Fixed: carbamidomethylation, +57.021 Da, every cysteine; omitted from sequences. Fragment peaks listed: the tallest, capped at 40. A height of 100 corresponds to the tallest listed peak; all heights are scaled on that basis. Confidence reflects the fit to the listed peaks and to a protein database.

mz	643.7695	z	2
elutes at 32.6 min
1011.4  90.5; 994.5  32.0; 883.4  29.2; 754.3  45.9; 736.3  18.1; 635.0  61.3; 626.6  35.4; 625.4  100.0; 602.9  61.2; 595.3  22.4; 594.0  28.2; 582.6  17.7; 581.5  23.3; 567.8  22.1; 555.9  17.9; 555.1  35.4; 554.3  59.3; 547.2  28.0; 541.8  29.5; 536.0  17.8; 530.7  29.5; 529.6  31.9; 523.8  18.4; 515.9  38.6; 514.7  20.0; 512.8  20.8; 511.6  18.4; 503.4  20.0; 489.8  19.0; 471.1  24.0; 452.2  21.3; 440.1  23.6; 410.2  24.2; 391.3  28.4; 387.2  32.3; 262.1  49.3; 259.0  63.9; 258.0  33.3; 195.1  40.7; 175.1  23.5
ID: QM(+15.99)QEEAYESR
Reliability: very high
Also possible: none
Mods: oxidation on M2
Monoisotopic mass: 1285.5245 Da
Organism: Solanum lycopersicum
Order not shown by the fragments: Q1-M2
Annotation:
ion	m/z
y1+	175.1
y2+	262.1
y3+	391.3
y4+	554.3
y5+	625.4
y6+	754.3
y7+	883.4
y8+	1011.4
y6-H2O+	736.3
b2-H2O+	258.0
b2-NH3+	259.0
b3-NH3+	387.2
precursor-H2O++	635.0

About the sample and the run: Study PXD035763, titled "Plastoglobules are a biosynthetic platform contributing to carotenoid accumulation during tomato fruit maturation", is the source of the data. The sample was taken from Solanum lycopersicum. The sample: strain: Micro-Tom; material: fruit plastoglobules. The enzyme used for digestion was trypsin. Data acquired on Orbitrap Exploris 480. Fragment tolerance: 0.5 m/z.